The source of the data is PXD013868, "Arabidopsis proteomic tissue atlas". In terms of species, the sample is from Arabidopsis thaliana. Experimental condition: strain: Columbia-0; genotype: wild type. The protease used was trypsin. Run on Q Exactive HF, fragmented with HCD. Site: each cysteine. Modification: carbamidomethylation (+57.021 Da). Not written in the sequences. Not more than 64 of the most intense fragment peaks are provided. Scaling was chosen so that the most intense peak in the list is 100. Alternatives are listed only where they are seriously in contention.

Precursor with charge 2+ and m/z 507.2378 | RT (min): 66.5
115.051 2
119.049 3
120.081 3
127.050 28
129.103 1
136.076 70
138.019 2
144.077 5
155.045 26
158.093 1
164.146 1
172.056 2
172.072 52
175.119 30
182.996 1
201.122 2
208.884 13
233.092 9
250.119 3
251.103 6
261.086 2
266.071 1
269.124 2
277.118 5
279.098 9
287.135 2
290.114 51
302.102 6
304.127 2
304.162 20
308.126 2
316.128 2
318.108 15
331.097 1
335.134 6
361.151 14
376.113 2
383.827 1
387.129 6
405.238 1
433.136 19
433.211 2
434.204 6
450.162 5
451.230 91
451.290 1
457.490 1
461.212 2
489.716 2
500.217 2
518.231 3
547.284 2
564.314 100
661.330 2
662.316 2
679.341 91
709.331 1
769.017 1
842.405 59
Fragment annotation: y1 175.119; y2 304.162; y3 451.230; y4 564.314; y5 679.341; y6 842.405; b2 172.072; b3 335.134; b4 450.162; y1-NH3 158.093; y2-NH3 287.135; y3-NH3 434.204; y4-NH3 547.284; y5-H2O 661.330; y5-NH3 662.316; b2-NH3 155.045; b3-NH3 318.108; b4-NH3 433.136; a2 144.077; YD-CO internal 251.103; FE internal 277.118; YD internal 279.098; immonium F 120.081; immonium Y 136.076
Match: GNYDIFER (confidence 99%)
Modifications: none
Calculated mass: 1012.4614 Da
Precursor mass error: -0.4 ppm
Share of listed intensity explained: 78%
Measured neutral mass: 1012.461 Da